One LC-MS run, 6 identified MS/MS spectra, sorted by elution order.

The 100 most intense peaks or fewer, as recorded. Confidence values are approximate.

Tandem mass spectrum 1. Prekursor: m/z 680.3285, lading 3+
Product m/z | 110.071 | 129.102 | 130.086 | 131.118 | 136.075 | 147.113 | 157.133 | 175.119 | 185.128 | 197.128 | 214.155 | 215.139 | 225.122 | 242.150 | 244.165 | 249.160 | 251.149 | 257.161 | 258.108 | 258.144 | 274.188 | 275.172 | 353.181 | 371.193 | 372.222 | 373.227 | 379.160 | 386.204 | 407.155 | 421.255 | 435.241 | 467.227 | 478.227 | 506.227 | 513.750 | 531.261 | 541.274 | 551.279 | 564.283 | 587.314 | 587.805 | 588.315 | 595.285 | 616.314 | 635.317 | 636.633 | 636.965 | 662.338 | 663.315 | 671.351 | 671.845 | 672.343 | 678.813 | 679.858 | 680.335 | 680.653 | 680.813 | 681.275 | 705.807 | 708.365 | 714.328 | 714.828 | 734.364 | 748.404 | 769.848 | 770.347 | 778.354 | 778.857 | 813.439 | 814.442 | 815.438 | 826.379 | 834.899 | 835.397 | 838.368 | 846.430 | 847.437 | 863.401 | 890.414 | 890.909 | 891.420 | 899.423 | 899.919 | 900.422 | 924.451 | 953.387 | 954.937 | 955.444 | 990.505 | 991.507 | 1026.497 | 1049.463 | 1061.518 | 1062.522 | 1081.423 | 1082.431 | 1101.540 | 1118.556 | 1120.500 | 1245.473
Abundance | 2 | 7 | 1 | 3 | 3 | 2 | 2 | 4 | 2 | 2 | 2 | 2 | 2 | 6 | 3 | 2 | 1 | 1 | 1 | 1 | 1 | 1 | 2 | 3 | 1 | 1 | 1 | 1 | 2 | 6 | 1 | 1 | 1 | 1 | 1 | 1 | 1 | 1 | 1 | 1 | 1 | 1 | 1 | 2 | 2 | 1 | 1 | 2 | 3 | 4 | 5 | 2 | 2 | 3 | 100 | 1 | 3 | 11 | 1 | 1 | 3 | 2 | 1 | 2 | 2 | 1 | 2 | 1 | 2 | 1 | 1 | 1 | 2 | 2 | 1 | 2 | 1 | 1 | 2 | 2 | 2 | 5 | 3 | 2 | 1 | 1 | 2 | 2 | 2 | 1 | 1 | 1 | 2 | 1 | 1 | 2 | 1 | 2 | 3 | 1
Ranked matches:
* IQELQASQDERAEHEQK (99%)
Elemental formula: C83H135N27O33
Mass error: -3.9 ppm
Backbone bonds with an ion: 8 of 16
Protein's organism: Mus musculus
Peak annotations: 680.335 precursor+++, 129.102 y(1)-H2O, 242.150 b(2), 899.423 y(15)++, 899.919 y(15)++ M+1, 371.193 b(3), 714.328 y(12)++, 225.122 b(2)-NH3, 214.155 a(2), 147.113 y(1), 834.899 y(14)++, 110.071 imm. H, 835.397 y(14)++ M+1, 890.909 y(15)-H2O++ M+1, 778.354 y(13)++, 954.937 y(16)-NH3++, 890.414 y(15)-H2O++, 769.848 y(13)-NH3++, 353.181 b(3)-H2O, 714.828 y(12)++ M+1, 955.444 y(16)-NH3++ M+1, 900.422 y(15)++ M+2, 257.161 y(2)-H2O, 770.347 y(13)-NH3++ M+1, 258.144 y(2)-NH3, 130.086 y(1)-NH3, 778.857 y(13)++ M+1, 826.379 y(14)-NH3++, 386.204 y(3)-H2O, 275.172 y(2), 513.750 y(8)++, 1026.497 y(8), 541.274 y(4), 705.807 y(12)-NH3++

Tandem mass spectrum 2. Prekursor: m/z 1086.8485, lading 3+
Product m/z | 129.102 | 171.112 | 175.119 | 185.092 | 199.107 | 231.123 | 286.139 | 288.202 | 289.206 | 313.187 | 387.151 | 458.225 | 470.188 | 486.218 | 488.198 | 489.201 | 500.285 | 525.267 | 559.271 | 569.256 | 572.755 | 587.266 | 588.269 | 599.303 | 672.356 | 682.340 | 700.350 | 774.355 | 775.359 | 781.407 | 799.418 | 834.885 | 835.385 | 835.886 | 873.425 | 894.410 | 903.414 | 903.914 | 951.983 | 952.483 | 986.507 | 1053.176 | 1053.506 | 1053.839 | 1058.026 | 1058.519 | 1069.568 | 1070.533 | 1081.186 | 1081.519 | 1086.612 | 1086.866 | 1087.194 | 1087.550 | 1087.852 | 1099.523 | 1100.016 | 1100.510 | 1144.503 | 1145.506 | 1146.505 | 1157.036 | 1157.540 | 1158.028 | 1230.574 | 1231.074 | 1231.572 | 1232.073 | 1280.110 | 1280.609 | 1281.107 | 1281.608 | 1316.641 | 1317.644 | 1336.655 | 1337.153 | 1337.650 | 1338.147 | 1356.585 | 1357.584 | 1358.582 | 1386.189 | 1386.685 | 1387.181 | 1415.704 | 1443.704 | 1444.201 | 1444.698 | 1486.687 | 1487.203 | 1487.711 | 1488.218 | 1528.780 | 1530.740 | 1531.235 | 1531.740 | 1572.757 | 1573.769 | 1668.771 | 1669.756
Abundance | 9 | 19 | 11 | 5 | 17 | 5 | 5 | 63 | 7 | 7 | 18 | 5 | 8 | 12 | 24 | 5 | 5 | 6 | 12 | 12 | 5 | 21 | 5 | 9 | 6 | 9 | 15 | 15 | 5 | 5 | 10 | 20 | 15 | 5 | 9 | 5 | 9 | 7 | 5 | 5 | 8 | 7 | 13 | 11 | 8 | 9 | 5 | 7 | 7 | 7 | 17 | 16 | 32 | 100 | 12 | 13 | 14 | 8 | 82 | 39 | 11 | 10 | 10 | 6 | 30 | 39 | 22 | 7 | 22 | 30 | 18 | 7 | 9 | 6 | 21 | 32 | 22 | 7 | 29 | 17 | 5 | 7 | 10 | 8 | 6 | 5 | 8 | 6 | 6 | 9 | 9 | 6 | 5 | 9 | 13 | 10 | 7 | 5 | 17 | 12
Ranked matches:
* TPSSDVLVFDYTKHPSKPDPSGEC(+57.02)NPDLR (99%)
Elemental formula: C141H216N38O49S
Mass error: -1.9 ppm
Backbone bonds with an ion: 15 of 28
Protein's organism: Mus musculus
Peak annotations: 1144.503 y(10), 288.202 y(2), 1145.506 y(10) M+1, 1231.074 y(21)++ M+1, 1280.609 y(22)++ M+1, 1230.574 y(21)++, 1356.585 y(12), 488.198 b(5), 1280.110 y(22)++, 1231.572 y(21)++ M+2, 587.266 b(6), 834.885 y(15)++, 171.112 a(2), 1281.107 y(22)++ M+2, 387.151 int PSSD, 1357.584 y(12) M+1, 1668.771 y(15), 199.107 b(2), 835.385 y(15)++ M+1, 700.350 b(7), 774.355 y(6), 1100.016 y(19)++ M+1, 1099.523 y(19)++, 559.271 a(6), 486.218 int PSSDV, 569.256 b(6)-H2O, 175.119 y(1), 1146.505 y(10) M+2, 1386.685 y(24)++ M+1, 1157.540 y(20)++ M+1, 799.418 b(8), 1157.036 y(20)++, 682.340 b(7)-H2O, 599.303 int PSSDVL, 1058.519 b(19)++ M+1, 1058.026 b(19)++, 470.188 b(5)-H2O, 1100.510 y(19)++ M+2, 1387.181 y(24)++ M+2, 1572.757 b(14)-H2O, 313.187 int PSK, 1386.189 y(24)++, 289.206 y(2) M+1, 1281.608 y(22)++ M+3, 1232.073 y(21)++ M+3, 672.356 a(7), 525.267 int PSKPD, 775.359 y(6) M+1, 951.983 b(17)++, 952.483 b(17)++ M+1, 185.092 int PS, 286.139 b(3), 1358.582 y(12) M+2, 588.269 b(6) M+1, 1573.769 b(14)-H2O M+1, 835.886 y(15)++ M+2, 572.755 y(10)++, 894.410 y(16)-H2O++, 781.407 b(8)-H2O, 500.285 y(4), 489.201 b(5) M+1

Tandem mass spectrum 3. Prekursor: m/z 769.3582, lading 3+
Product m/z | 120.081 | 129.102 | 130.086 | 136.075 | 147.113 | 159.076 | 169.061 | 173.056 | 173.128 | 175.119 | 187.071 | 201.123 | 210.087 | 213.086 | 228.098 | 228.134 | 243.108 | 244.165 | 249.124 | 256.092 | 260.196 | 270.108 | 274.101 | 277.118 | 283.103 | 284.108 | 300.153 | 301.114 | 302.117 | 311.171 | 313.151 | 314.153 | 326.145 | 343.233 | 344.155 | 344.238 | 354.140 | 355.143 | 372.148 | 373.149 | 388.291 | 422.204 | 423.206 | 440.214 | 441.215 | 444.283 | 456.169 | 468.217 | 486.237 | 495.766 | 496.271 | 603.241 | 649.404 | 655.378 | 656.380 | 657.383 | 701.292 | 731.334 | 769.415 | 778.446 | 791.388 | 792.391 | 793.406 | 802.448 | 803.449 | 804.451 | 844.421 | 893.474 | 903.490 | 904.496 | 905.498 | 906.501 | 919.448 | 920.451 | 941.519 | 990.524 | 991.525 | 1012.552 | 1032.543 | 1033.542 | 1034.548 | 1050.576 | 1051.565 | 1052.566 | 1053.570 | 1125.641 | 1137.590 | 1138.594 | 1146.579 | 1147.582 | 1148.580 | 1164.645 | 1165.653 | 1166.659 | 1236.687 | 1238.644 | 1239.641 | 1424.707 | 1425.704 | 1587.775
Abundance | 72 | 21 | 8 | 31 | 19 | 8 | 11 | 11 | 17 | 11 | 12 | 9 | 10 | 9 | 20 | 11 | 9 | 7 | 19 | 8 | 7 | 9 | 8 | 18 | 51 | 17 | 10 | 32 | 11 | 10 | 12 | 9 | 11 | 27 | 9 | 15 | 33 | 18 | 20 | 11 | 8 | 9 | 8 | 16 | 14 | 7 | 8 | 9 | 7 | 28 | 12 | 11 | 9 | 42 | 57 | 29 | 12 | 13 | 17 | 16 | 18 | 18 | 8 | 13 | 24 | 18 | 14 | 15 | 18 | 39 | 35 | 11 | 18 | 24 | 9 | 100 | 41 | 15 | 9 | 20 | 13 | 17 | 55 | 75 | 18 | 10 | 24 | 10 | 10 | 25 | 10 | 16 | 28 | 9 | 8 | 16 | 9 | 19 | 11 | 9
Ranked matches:
* DGTGGMSIYGETFPDENFKLK (99%)
Elemental formula: C102H152N24O35S
Mass error: -1.9 ppm
Backbone bonds with an ion: 13 of 20
Protein's organism: Mus musculus
Peak annotations: 990.524 y(8), 120.081 imm. F, 991.525 y(8) M+1, 136.075 imm. Y, 495.766 y(8)++, 1137.590 y(9), 129.102 y(1)-H2O, 1424.707 y(12), 147.113 y(1), 778.446 y(6), 1238.644 y(10), 893.474 y(7), 731.334 int PDENFK, 496.271 y(8)++ M+1, 701.292 b(8)-H2O, 1425.704 y(12) M+1, 603.241 int PDENF, 173.056 b(2), 1138.594 y(9) M+1, 1587.775 y(13), 1239.641 y(10) M+1, 649.404 y(5), 130.086 y(1)-NH3, 256.092 b(3)-H2O, 456.169 int PDEN, 388.291 y(3), 274.101 b(3), 260.196 y(2)

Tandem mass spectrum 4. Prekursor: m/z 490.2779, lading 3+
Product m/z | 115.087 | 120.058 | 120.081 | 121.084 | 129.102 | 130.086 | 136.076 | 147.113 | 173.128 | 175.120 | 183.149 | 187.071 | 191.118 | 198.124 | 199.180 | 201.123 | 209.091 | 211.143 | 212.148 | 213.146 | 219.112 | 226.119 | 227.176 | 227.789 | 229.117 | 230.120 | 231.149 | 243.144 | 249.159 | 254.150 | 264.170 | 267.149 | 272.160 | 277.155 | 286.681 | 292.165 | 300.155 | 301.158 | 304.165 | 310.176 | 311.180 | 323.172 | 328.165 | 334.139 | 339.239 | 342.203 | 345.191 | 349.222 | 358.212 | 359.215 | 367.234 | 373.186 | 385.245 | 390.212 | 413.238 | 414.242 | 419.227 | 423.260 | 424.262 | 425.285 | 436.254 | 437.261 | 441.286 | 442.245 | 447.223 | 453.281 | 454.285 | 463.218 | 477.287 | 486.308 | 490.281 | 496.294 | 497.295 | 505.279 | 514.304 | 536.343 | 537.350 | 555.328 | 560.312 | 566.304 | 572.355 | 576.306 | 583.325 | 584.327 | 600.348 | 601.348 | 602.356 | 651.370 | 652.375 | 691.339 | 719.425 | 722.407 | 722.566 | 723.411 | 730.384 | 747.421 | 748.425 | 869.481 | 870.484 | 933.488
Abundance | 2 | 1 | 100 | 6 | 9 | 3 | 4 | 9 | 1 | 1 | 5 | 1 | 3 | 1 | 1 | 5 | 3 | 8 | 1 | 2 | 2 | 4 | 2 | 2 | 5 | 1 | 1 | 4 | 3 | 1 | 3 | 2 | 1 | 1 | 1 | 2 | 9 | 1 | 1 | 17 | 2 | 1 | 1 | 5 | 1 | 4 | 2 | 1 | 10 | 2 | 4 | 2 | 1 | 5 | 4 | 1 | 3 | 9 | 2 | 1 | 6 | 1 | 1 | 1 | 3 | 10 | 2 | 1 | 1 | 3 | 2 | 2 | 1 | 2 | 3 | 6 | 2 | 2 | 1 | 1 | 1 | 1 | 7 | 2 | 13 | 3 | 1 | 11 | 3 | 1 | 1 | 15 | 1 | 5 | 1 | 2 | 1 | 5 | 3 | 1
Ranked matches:
* NKPLFFADILYK (99%)
Elemental formula: C73H109N15O17
Mass error: -0.5 ppm
Backbone bonds with an ion: 9 of 11
Protein's organism: Mus musculus
Peak annotations: 120.081 imm. F, 310.176 y(2), 722.407 y(6), 600.348 b(5), 651.370 y(5), 453.281 b(4), 358.212 int PLF, 300.155 int ADI, 423.260 y(3), 147.113 y(1), 129.102 y(1)-H2O, 211.143 int PL, 583.325 b(5)-NH3, 536.343 y(4), 121.084 imm. F M+1, 436.254 b(4)-NH3, 869.481 y(7), 723.411 y(6) M+1, 229.117 int DI, 334.139 int FAD, 201.123 int DI-CO, 183.149 int PL-CO, 342.203 int DIL, 226.119 b(2)-NH3, 413.238 int ADIL, 136.076 imm. Y, 243.144 b(2), 130.086 y(1)-NH3, 447.223 int FADI, 486.308 int KPLF, 191.118 int FA-CO, 601.348 b(5) M+1, 652.375 y(5) M+1, 249.159 int LY-CO, 870.484 y(7) M+1, 292.165 b(5)-NH3++, 454.285 b(4) M+1, 424.262 y(3) M+1, 584.327 b(5)-NH3 M+1, 490.281 precursor+++, 747.421 b(6), 505.279 int PLFF, 219.112 int FA, 311.180 y(2) M+1, 359.215 int PLF M+1, 227.176 int IL, 537.350 y(4) M+1, 339.239 int KPL, 277.155 int LY, 425.285 a(4), 933.488 b(8), 187.071 int AD, 691.339 int PLFFAD, 572.355 a(5), 437.261 b(4)-NH3 M+1, 301.158 int ADI M+1, 730.384 b(6)-NH3, 602.356 b(5) M+2, 748.425 b(6) M+1, 323.172 b(3)-NH3, 212.148 int PL M+1, 719.425 a(6), 414.242 int ADIL M+1, 230.120 int DI M+1, 199.180 int IL-CO

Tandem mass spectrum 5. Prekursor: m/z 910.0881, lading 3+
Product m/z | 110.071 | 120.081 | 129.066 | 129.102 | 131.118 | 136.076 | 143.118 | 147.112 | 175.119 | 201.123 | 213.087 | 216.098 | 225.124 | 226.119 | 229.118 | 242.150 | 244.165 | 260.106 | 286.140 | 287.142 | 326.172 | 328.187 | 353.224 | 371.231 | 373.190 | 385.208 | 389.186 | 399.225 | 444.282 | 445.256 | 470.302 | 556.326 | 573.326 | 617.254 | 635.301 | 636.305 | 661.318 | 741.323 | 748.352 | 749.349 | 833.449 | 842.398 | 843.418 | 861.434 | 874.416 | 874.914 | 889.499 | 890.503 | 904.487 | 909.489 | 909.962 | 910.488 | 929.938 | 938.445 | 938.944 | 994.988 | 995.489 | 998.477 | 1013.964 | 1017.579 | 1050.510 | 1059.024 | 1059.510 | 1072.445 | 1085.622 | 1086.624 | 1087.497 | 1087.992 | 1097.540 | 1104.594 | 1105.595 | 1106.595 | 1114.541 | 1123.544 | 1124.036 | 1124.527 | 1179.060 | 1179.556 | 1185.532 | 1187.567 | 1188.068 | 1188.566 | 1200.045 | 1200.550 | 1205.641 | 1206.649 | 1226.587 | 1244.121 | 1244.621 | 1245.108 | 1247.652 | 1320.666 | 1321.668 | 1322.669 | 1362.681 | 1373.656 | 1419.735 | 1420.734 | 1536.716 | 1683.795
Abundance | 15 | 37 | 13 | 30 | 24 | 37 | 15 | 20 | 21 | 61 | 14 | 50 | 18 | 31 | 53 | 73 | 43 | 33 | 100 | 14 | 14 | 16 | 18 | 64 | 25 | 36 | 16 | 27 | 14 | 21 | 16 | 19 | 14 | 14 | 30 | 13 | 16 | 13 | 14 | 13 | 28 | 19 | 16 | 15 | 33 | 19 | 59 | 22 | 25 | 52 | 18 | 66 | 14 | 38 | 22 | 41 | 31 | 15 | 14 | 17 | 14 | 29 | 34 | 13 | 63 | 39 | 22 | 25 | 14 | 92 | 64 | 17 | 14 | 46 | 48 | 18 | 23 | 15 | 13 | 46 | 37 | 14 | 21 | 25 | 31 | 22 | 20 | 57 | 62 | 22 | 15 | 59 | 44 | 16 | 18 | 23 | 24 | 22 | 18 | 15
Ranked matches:
* TNNPQFDEVFYFEVTRPC(+57.02)SYSK (90%)
Elemental formula: C123H174N30O39S
Mass error: +5.5 ppm
Backbone bonds with an ion: 12 of 21
Protein's organism: Mus musculus
Peak annotations: 216.098 b(2), 136.076 imm. Y, 120.081 imm. F, 129.102 y(1)-H2O, 1087.992 y(17)++ M+1, 1200.550 y(19)++ M+1, 1373.656 y(11), 1087.497 y(17)++, 1200.045 y(19)++, 1226.587 y(10), 147.112 y(1), 842.398 y(13)++, 1536.716 y(12), 1683.795 y(13), 998.477 y(8), 1097.540 y(9), 1013.964 y(16)++, 741.323 y(6)
Probable second peptide in the scan: LDGLVDTPTGYIESLPK [z=2] - 229.118 b(2), 244.165 y(2), 286.140 b(3), 399.225 b(4), 444.282 y(4), 573.326 y(5), 1104.594 y(10), 1205.641 y(11), 1320.666 y(12), 1419.735 y(13)

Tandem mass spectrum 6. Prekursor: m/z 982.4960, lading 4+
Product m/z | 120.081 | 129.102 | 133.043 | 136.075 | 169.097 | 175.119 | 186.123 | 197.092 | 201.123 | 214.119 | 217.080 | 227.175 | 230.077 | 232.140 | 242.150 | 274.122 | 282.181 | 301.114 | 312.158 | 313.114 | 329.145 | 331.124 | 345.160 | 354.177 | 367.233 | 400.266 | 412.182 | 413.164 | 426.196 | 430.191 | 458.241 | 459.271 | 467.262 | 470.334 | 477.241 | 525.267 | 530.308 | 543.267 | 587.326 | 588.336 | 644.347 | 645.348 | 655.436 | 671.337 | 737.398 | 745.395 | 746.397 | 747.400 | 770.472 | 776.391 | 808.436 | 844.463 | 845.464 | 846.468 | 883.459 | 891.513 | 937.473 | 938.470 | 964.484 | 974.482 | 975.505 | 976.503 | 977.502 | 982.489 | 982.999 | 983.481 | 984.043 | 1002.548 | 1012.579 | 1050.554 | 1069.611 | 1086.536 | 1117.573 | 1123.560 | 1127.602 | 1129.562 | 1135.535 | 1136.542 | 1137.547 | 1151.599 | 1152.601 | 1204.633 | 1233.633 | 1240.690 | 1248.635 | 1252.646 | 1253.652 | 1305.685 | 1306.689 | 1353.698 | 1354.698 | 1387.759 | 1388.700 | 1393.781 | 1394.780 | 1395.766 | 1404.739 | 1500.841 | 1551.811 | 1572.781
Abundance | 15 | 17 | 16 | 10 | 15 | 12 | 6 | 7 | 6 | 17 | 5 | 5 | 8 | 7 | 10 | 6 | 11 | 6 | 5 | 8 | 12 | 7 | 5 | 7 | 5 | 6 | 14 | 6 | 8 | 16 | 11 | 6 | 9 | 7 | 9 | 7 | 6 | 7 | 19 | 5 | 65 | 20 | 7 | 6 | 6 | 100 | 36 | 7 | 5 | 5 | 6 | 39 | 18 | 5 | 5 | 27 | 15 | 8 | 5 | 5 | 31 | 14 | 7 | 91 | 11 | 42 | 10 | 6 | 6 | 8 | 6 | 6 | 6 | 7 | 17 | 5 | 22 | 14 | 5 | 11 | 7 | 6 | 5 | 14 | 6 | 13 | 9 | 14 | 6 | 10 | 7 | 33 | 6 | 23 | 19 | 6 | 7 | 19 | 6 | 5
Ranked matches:
* VNDTIQIDLETGKITDFIKFDTGNLC(+57.02)MVTGGANLGR (99%)
Elemental formula: C169H276N46O57S2
Mass error: -0.1 ppm
Backbone bonds with an ion: 15 of 35
Protein's organism: Mus musculus
Peak annotations: 745.395 y(8), 982.489 precursor++++, 644.347 y(7), 844.463 y(9), 746.397 y(8) M+1, 975.505 y(10), 1135.535 y(11), 645.348 y(7) M+1, 587.326 y(6), 845.464 y(9) M+1, 214.119 b(2), 430.191 b(4), 133.043 imm. C(cam), 120.081 imm. F, 976.503 y(10) M+1, 1136.542 y(11) M+1, 412.182 b(4)-H2O, 329.145 b(3), 175.119 y(1), 242.150 int IQ, 313.114 int NDT-H2O, 230.077 int ND, 232.140 y(2), 197.092 b(2)-NH3, 747.400 y(8) M+2, 1123.560 b(10)-H2O, 977.502 y(10) M+2, 525.267 b(5)-H2O, 331.124 int NDT, 274.122 int LC(+57.02), 186.123 a(2), 459.271 y(4), 201.123 int VT, 413.164 b(4)-NH3, 671.337 b(6), 1248.635 y(12), 530.308 y(5), 217.080 int DT, 1137.547 y(11) M+2, 846.468 y(9) M+2

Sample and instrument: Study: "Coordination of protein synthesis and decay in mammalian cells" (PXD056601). The sample was taken from Mus musculus. Digestion: trypsin. Peptides were fragmented with HCD and the spectra were recorded on Orbitrap Exploris 480.